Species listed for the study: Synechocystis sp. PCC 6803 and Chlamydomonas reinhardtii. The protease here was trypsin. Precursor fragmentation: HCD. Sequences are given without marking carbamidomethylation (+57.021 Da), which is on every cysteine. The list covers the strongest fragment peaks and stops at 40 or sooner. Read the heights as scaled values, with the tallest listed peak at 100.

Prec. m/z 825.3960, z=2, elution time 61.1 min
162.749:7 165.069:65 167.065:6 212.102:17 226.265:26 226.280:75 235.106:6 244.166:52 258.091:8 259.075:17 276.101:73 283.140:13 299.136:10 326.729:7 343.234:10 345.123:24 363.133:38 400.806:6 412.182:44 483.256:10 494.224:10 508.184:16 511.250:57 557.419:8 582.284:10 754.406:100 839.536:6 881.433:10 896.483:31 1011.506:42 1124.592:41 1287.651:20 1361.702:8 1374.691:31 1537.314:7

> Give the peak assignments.
244.166: y2, 343.234: y3, 754.406: y7, 896.483: y9, 1011.506: y10, 1124.592: y11, 1287.651: y12, 1374.691: y13, 276.101: b2, 363.133: b3, 212.102: b2-CH4SO, 258.091: b2-H2O, 259.075: b2-NH3, 299.136: b3-CH4SO, 345.123: b3-H2O, 508.184: b4-H2O, 283.140: internal-PGQ, 412.182: internal-PGQE, 511.250: internal-PGQEV

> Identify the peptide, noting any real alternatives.
M[Oxidation]QSYLDAAPGQEVPK [99%]